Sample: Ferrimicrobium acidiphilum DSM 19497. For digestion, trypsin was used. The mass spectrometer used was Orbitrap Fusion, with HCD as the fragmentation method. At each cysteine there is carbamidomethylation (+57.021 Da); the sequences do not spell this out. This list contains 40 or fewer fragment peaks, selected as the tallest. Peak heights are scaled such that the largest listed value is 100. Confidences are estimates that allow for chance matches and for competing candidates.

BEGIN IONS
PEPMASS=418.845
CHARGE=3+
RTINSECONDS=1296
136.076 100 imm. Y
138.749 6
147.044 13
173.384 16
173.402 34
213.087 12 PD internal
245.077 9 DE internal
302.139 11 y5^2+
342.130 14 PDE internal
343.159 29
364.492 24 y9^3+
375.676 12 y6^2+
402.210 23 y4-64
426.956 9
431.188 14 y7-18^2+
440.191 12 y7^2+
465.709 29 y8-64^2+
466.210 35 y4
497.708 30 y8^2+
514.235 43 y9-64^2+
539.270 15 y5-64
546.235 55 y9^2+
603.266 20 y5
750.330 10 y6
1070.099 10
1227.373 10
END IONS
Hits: {"YPDEFHGM[Oxidation]SR": 0.99}
Elemental formula: C54H75N15O18S | Calculated monoisotopic mass: 1253.5135 Da | Bond coverage: 6 of 9 | From protein: Prolyl tripeptidyl peptidase (ptpA3, A0A0D8FQ80) | Taxon: Ferrimicrobium acidiphilum | Residues the ladder does not order: G7-R10